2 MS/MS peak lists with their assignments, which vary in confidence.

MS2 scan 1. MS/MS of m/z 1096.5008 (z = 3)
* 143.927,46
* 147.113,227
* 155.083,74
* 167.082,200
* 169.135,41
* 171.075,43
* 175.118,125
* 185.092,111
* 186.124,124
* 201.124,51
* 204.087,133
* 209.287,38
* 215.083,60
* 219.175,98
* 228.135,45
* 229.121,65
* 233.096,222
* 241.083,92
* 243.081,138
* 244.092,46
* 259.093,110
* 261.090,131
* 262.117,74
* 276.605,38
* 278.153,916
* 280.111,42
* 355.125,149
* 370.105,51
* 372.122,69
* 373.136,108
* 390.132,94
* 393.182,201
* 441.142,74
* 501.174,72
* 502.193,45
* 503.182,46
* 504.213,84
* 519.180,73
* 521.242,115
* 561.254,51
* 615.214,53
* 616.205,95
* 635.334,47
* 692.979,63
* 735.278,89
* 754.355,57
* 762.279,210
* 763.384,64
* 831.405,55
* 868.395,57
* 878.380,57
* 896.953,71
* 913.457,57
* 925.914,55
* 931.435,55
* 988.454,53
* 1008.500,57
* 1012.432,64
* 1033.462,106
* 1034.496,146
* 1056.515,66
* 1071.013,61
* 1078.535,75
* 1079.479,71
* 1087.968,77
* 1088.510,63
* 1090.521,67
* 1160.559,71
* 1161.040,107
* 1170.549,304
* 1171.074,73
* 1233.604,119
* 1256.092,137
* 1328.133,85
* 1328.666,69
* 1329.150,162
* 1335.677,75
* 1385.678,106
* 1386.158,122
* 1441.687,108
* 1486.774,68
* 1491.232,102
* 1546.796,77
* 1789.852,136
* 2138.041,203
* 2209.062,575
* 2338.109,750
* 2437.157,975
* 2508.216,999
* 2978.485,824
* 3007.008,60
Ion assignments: y1 +K = 147.113; y2 +M = 278.153; y3 +N[Deamidated] = 393.182; y4 +Q = 521.242; y7 +DEI = 878.380; y13 = 1546.796; y14++ +D = 831.405; y15 +Q = 1789.852; y18 +ANY = 2138.041; y19 +A = 2209.062; y20 +E = 2338.109; y21 +V = 2437.157; y22 +A = 2508.216; y23++ +F = 1328.133; b2 +EM = 261.090; b3 +E = 390.132; b4 +E = 519.180; y4-NH3 = 504.213; y8-H2O = 988.454; y20-H2O++ = 1160.559; y20-NH3++ = 1161.040; b2-H2O = 243.081; b3-H2O = 372.122; b4-H2O = 501.174; b5-H2O = 615.214; b6-H2O = 762.279; a2 = 233.096; VE-CO internal = 201.124; VE internal = 229.121; EE-H2O internal = 241.083; EN internal = 244.092; EE internal = 259.093; NF internal = 262.117; EEN-H2O internal = 355.125; EEN internal = 373.136
Proposed peptides:
- EMEENFAVEAANYQDTIGRLQDEIQN[Deamidated]MK (99%)
Bonds covered: 17 of 27

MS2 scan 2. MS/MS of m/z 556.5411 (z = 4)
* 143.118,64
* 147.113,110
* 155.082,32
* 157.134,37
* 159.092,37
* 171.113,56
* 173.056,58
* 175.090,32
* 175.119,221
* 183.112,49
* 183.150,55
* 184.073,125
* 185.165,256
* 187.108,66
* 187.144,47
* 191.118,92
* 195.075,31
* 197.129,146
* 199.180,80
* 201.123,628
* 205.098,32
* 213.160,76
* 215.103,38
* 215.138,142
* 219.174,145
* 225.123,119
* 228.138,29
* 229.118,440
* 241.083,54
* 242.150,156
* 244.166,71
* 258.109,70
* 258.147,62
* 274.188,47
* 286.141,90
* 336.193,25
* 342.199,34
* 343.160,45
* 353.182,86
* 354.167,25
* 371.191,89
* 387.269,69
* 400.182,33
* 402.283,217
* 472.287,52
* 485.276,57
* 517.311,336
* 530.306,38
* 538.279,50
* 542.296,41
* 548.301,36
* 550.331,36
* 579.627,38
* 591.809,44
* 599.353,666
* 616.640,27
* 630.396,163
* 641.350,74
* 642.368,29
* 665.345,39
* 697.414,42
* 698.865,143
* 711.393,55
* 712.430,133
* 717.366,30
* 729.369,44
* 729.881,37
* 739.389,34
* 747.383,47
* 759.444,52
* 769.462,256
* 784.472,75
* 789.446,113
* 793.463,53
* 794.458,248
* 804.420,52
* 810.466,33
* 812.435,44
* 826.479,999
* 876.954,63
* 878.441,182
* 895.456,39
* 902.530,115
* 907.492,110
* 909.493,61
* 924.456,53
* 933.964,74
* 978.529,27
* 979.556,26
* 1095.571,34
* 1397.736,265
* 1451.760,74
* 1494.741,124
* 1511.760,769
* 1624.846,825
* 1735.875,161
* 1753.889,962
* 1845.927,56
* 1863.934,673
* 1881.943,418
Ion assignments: y1 +R = 175.119; y2 +V = 274.188; y3 +K = 402.283; y4 +D = 517.311; y5 +I = 630.396; y6 +Y = 793.463; y7 +N = 907.492; y8 +A = 978.529; y10++ +RF = 641.350; y11++ +D = 698.865; y12 +N[Deamidated] = 1511.760; y13 +L = 1624.846; y14 +E = 1753.889; y15 +Q = 1881.943; b2 +VE = 229.118; b3 +L = 342.199; y12-NH3 = 1494.741; y12-H2O++ = 747.383; y13-NH3++ = 804.420; y14-H2O = 1735.875; y15-H2O = 1863.934; a2 = 201.123; LQ internal = 242.150; QE internal = 258.109; ELQ-H2O internal = 353.182; ELQ internal = 371.191
Proposed peptides:
- VELQELN[Deamidated]DRFANYIDKVR (75%)
- VELQ[Deamidated]ELNDRFANYIDKVR (20%)
The doubt is over which residue is modified.

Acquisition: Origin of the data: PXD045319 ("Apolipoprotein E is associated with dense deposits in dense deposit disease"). Organism: Homo sapiens. Sample details: material: laser-microdissected glomeruli (FFPE kidney biopsy); clinical group: C3 glomerulonephritis. Peptides were generated by digestion with trypsin.